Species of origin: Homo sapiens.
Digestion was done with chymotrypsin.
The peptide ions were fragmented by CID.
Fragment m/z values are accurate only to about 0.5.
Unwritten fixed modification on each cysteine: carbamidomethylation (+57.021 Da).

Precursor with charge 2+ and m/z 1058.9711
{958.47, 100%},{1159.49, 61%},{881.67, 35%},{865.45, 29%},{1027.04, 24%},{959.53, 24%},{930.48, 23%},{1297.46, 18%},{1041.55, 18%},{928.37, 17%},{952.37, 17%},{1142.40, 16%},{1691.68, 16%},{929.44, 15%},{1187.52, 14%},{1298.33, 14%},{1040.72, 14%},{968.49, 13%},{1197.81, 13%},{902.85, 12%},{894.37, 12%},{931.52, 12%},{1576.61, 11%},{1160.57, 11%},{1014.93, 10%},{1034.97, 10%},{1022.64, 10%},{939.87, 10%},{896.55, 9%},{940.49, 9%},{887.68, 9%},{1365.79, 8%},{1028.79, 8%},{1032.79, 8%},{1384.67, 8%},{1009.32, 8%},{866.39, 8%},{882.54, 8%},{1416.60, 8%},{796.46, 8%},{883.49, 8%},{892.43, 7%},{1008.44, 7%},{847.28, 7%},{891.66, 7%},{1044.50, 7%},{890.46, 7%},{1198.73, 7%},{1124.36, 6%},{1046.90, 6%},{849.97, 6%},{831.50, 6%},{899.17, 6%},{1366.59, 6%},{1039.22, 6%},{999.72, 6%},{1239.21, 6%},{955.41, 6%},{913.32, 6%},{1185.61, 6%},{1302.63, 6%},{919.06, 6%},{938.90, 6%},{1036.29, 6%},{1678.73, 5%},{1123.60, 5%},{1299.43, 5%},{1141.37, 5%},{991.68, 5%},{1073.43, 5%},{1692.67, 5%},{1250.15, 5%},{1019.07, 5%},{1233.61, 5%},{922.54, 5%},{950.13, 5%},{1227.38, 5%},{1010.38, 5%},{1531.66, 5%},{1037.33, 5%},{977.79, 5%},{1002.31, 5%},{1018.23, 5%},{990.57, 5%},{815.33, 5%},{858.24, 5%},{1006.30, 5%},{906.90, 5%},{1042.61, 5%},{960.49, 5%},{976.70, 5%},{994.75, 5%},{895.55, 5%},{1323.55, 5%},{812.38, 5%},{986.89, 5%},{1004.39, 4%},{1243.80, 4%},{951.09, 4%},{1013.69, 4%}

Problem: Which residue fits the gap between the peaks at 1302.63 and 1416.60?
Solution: Gap of 113.97 observed, consistent with residue mass 114.04 for asparagine (N).

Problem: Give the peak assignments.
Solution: [(958.47, "y8"), (1073.43, "y9"), (1187.52, "y10"), (1302.63, "y11"), (1416.60, "y12"), (1576.61, "y13"), (1691.68, "y14"), (902.85, "y15²⁺"), (952.37, "y16²⁺"), (815.33, "b7"), (930.48, "b8"), (1044.50, "b9"), (1159.49, "b10"), (1384.67, "b12"), (1531.66, "b13"), (1678.73, "b14"), (896.55, "b15²⁺"), (968.49, "b17²⁺"), (940.49, "y8-H2O"), (913.32, "b8-NH3"), (1141.37, "b10-H2O"), (1142.40, "b10-NH3"), (931.52, "b8+i"), (959.53, "y8+i"), (1160.57, "b10+i"), (1692.67, "y14+i")]

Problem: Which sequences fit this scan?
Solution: VNVLDCNDNDPKFM[+15.9949]LSGY
Reliability: firm, 99%
Could also be: none found

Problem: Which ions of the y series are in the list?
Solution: y8, y9, y10, y11, y12, y13, y14, y15 and y16.

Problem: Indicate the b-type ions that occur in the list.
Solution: b7, b8, b9, b10, b12, b13, b14, b15 and b17.

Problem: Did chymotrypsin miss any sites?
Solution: 3, located after L4, F13 and L15.